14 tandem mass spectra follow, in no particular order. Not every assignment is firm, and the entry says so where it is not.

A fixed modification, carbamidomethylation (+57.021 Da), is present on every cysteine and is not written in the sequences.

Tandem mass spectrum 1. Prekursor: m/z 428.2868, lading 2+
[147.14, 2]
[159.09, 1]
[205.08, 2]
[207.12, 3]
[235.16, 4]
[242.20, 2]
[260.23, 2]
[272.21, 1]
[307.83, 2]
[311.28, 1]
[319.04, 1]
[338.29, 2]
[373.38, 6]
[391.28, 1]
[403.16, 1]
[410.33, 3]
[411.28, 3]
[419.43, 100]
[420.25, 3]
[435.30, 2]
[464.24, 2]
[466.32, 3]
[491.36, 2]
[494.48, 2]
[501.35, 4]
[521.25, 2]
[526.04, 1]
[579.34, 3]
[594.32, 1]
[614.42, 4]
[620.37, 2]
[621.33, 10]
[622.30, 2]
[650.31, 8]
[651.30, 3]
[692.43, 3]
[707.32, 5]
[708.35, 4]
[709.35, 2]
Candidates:
  QILQLLK (85%)
PTMs: none; Mass error: +0.1 ppm; Explained intensity: 61%; Bond coverage: 3 of 6; Protein: Transportin-1 (CGI_10021962, K1Q880); Position in protein: 17-23; Organism: Magallana gigas
Ion assignments:
  338.29 b3-NH3
  373.38 y3
  419.43 precursor-H2O(2+)
  466.32 b4-NH3
  501.35 y4
  579.34 b5-NH3
  614.42 y5
  692.43 b6-NH3

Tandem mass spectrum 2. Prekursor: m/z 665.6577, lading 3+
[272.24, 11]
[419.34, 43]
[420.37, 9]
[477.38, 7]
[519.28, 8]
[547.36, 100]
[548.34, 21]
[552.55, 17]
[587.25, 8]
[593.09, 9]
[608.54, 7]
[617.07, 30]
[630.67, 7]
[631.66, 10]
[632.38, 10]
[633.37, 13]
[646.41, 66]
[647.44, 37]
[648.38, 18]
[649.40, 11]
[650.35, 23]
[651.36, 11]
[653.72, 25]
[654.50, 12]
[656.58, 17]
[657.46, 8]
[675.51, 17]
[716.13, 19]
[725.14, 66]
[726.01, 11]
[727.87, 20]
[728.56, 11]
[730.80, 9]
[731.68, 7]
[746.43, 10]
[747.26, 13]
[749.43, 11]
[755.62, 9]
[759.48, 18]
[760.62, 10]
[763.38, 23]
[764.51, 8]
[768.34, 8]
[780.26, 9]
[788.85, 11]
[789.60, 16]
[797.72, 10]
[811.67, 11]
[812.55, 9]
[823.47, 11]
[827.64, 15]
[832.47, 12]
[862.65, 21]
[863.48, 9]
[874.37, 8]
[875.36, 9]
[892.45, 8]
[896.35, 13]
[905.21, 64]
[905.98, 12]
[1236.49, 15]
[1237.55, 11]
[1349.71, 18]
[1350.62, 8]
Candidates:
  SVWNYLEDNDLVQFPR (90%)
PTMs: none; Mass error: -1.1 ppm; Explained intensity: 62%; Bond coverage: 9 of 15
Ion assignments:
  272.24 y2
  419.34 y3
  420.37 y3 isotope
  547.36 y4
  548.34 y4 isotope
  552.55 y9(2+) or b9-H2O(2+)
  608.54 y10-NH3(2+)
  617.07 y10(2+)
  632.38 b5-H2O
  646.41 y5
  647.44 y5 isotope
  650.35 b5
  651.36 b5 isotope
  675.51 b11(2+)
  725.14 b12(2+)
  759.48 y6
  760.62 y6 isotope
  763.38 b6
  764.51 b6 isotope
  788.85 b13(2+)
  862.65 b14(2+)
  874.37 b7-H2O or y7
  892.45 b7
  905.21 y14(2+)
  1236.49 b10
  1237.55 b10 isotope
  1349.71 b11
  1350.62 b11 isotope

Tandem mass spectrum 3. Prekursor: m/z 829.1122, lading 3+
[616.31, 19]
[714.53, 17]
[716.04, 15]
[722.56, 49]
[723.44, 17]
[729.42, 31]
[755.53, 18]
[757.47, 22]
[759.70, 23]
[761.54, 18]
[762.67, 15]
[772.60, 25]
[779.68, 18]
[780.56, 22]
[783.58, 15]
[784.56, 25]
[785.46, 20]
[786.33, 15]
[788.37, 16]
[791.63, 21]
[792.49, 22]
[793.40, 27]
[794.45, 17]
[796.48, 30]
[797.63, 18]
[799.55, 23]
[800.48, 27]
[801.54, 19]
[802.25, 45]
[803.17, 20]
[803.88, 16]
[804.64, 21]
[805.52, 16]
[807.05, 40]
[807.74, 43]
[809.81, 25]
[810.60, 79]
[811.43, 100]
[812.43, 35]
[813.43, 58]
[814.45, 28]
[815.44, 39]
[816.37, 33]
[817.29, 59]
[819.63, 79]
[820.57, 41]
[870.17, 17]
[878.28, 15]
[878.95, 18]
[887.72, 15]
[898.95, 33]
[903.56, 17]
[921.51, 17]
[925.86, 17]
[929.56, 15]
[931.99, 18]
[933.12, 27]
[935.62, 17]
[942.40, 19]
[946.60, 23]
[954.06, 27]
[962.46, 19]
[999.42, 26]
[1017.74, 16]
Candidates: no peptide assigned

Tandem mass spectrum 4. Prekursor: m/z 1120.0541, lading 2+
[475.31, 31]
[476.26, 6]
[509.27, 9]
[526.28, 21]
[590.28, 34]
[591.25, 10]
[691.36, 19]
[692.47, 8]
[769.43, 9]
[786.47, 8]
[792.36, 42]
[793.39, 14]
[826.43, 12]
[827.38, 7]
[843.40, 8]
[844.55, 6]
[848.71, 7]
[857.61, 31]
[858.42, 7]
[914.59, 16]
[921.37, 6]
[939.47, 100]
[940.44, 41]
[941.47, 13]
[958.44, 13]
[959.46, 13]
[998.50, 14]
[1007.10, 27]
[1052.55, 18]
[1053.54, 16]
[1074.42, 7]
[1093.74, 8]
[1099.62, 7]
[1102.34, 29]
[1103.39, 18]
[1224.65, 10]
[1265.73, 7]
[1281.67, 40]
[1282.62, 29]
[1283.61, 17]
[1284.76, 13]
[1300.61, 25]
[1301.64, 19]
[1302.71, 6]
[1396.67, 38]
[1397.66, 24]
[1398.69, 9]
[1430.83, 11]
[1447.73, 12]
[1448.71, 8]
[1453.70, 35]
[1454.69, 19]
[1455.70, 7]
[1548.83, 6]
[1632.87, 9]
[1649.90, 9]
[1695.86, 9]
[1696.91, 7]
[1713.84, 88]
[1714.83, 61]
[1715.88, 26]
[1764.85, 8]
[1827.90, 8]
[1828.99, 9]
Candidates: no peptide assigned

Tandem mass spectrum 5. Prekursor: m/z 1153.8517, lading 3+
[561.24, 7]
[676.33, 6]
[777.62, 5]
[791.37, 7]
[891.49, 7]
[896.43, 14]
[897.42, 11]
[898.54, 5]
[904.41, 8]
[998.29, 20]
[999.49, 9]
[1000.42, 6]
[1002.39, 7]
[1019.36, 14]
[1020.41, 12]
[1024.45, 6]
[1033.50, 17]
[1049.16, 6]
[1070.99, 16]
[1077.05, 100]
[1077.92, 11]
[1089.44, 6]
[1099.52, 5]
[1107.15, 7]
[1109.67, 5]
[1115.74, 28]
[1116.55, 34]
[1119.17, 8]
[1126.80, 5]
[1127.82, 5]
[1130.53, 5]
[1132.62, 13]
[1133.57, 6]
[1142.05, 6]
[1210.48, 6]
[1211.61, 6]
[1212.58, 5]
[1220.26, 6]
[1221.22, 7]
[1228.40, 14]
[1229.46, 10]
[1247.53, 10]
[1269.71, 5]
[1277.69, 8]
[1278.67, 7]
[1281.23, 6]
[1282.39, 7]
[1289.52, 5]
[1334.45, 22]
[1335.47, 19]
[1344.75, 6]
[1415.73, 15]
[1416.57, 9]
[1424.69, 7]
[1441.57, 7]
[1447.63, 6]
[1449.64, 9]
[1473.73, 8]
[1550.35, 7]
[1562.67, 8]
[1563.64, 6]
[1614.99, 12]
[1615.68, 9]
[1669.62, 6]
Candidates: unknown

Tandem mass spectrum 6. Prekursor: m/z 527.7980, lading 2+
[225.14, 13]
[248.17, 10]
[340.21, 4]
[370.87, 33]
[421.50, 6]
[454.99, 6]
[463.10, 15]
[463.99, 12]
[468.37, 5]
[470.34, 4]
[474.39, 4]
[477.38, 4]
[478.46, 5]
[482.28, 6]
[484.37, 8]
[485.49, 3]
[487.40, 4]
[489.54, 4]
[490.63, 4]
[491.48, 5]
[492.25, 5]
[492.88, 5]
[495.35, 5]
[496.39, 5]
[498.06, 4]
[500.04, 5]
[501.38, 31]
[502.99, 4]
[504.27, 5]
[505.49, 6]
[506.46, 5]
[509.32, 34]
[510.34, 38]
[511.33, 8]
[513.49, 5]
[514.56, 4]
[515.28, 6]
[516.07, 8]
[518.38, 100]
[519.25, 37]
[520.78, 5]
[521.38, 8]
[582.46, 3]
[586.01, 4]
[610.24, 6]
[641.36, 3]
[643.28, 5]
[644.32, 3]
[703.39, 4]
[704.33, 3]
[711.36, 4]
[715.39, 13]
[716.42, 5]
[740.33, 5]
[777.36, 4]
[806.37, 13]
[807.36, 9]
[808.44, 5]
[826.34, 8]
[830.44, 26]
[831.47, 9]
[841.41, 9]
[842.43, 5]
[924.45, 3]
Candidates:
  SHDGAIIITK (85%)
PTMs: none; Mass error: -0.4 ppm; Explained intensity: 29%; Bond coverage: 4 of 9
Ion assignments:
  225.14 b2
  248.17 y2
  340.21 b3
  474.39 y4
  518.38 precursor-H2O(2+)
  641.36 y6-NH3
  715.39 y7
  716.42 y7 isotope
  830.44 y8
  831.47 y8 isotope

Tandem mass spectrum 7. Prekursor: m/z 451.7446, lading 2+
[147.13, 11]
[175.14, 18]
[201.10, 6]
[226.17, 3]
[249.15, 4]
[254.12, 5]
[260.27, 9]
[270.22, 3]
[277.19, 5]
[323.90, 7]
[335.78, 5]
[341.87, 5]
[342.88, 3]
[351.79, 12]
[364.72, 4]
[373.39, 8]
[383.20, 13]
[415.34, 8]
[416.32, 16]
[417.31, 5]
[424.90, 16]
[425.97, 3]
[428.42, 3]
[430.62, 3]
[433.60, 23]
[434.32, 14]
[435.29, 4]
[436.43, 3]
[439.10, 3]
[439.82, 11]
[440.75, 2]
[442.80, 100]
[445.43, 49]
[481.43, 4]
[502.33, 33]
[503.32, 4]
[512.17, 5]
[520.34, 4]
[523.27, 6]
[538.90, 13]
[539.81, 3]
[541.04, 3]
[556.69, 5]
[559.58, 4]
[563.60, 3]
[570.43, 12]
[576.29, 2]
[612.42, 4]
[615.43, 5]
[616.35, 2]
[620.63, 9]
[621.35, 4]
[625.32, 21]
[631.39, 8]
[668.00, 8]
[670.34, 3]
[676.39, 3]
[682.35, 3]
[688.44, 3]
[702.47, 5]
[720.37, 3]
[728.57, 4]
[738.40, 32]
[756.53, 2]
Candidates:
  EAAEELLK (95%)
PTMs: none; Mass error: -1.1 ppm; Explained intensity: 45%; Bond coverage: 6 of 7
Ion assignments:
  147.13 y1
  201.10 b2
  254.12 b3-H2O
  260.27 y2
  351.79 y6(2+)
  373.39 y3
  383.20 b4-H2O
  442.80 precursor-H2O(2+)
  502.33 y4
  503.32 y4 isotope
  512.17 b5-H2O
  625.32 b6-H2O
  631.39 y5
  702.47 y6
  738.40 b7-H2O

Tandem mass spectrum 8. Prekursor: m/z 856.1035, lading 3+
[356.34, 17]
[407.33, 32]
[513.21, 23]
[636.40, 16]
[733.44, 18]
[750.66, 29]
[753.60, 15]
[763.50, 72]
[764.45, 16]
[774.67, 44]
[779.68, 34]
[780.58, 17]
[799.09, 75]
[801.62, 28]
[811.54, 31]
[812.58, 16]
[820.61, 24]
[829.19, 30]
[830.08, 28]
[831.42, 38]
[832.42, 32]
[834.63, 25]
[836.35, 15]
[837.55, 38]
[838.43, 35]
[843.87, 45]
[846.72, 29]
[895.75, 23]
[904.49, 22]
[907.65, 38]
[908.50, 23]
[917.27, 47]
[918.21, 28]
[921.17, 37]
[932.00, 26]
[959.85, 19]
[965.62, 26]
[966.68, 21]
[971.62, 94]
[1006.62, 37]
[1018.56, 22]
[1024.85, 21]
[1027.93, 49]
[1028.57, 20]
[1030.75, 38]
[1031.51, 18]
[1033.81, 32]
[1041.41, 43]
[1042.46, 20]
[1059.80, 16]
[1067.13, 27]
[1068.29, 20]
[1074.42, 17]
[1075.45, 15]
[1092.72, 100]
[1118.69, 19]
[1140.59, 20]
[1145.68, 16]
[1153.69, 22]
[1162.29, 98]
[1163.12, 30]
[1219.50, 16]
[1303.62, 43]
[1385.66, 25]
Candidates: unassigned

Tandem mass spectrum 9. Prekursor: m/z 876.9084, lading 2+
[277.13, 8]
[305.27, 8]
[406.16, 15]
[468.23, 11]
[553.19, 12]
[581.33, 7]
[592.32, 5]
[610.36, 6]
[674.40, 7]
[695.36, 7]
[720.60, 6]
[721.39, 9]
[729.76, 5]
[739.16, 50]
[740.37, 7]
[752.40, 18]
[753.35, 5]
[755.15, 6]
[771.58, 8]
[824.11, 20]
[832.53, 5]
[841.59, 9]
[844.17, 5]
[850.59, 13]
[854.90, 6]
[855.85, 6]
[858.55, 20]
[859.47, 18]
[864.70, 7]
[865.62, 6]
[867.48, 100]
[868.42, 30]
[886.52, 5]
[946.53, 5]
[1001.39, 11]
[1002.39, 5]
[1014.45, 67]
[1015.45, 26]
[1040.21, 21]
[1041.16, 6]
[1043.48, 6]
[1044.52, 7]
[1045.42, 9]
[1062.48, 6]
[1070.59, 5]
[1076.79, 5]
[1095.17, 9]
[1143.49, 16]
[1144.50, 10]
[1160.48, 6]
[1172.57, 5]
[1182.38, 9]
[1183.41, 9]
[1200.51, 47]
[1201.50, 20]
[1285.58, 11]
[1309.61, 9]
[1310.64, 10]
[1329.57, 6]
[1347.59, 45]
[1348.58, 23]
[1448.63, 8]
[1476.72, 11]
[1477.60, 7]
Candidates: unknown

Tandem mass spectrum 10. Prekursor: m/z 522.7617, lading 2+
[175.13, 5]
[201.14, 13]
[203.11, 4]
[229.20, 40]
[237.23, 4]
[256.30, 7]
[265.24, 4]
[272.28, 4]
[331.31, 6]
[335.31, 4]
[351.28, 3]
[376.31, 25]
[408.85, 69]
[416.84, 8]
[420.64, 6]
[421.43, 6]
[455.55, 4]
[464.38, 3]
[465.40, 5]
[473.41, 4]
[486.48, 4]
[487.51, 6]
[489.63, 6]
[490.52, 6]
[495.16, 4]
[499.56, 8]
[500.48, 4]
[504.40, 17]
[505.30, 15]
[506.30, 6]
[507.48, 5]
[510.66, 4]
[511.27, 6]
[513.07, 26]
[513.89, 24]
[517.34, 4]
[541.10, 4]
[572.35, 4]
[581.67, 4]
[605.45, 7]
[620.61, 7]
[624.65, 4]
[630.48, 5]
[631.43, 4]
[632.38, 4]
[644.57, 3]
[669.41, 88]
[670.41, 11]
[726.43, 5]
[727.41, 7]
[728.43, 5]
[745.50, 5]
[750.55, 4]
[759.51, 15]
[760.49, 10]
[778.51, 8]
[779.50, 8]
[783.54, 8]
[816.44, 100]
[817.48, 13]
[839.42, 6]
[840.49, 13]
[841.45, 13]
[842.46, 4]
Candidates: no peptide assigned

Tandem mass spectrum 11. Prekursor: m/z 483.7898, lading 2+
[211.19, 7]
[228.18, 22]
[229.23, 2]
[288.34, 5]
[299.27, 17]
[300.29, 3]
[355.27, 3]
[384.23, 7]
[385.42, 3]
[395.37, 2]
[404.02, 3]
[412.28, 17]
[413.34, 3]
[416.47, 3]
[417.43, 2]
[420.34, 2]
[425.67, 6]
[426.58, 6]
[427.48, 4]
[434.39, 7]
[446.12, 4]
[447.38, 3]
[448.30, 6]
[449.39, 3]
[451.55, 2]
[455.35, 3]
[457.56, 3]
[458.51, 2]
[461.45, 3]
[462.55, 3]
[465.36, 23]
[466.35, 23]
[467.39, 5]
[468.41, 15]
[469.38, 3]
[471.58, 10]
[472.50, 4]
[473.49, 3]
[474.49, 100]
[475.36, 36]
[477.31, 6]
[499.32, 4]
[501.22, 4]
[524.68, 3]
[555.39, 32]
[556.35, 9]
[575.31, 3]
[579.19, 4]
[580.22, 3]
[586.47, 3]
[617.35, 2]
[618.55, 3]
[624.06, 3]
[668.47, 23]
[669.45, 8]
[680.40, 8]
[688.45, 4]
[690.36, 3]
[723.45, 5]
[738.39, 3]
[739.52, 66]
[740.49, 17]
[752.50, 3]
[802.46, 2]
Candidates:
  VQAISPRPV (95%)
PTMs: none; Mass error: -0.8 ppm; Explained intensity: 58%; Bond coverage: 5 of 8
Ion assignments:
  211.19 b2-NH3
  228.18 b2
  299.27 b3
  395.37 b4-NH3
  412.28 b4
  413.34 b4 isotope
  468.41 y4
  469.38 y4 isotope
  474.49 precursor-H2O(2+)
  499.32 b5
  555.39 y5
  556.35 y5 isotope
  668.47 y6
  669.45 y6 isotope
  739.52 y7
  740.49 y7 isotope
  752.50 b7

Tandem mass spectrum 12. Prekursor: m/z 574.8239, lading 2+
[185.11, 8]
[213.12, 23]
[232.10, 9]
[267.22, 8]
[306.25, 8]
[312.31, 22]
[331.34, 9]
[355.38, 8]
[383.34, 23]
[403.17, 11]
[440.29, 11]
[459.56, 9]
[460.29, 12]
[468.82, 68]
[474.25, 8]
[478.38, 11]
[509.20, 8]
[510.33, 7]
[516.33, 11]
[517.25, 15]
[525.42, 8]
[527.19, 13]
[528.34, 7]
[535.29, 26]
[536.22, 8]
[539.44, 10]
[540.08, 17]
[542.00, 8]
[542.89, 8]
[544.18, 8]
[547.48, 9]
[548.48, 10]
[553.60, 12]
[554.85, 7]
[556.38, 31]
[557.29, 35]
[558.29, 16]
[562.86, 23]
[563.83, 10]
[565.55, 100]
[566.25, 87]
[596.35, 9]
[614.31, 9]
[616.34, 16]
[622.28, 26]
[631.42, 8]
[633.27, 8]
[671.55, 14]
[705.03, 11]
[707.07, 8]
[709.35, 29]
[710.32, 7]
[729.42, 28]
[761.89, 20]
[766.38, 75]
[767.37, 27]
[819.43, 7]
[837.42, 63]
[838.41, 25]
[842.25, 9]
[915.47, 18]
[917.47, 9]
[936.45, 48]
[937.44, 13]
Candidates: none found

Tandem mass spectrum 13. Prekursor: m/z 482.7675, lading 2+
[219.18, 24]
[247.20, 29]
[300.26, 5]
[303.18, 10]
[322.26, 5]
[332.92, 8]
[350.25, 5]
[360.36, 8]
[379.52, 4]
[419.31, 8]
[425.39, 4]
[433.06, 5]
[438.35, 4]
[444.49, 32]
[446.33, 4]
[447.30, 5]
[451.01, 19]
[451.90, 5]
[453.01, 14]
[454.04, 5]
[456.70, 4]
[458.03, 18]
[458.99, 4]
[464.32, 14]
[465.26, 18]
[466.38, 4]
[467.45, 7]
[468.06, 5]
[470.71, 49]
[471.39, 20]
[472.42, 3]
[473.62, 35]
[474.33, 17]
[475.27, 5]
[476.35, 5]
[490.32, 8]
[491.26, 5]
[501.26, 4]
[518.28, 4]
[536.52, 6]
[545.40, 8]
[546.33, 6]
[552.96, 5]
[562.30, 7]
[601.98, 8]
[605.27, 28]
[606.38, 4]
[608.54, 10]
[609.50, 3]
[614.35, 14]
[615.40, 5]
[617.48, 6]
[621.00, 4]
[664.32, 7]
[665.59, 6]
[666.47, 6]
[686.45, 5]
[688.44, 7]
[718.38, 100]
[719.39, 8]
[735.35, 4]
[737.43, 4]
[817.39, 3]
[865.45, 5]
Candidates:
  VFLDAMIR (75%)
Ion assignments:
  219.18 a2
  247.20 b2
  303.18 y5(2+)
  360.36 b3
  419.31 y3
  447.30 a4
  473.62 precursor-H2O(2+)
  490.32 y4
  605.27 y5
  606.38 y5 isotope
  718.38 y6
  719.39 y6 isotope
  865.45 y7

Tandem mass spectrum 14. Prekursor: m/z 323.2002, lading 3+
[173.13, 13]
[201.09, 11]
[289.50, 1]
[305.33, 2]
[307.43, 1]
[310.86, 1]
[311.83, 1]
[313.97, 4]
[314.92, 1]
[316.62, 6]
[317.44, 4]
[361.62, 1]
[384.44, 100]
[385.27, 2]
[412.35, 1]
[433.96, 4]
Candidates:
  TVINKPAPK (65%)
Ion assignments:
  173.13 a2
  201.09 b2
  313.97 b3
  384.44 y7(2+)
  433.96 y8(2+)

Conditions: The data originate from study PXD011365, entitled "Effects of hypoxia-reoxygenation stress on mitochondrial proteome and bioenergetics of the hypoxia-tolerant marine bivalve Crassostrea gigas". Biological source: Magallana gigas. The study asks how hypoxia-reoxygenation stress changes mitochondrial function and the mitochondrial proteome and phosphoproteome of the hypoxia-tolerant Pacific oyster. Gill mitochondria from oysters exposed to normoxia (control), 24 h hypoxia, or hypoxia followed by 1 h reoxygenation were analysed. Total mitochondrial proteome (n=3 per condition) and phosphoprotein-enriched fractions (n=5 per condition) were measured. enzyme=trypsin. Fragment tolerance: 0.5 m/z.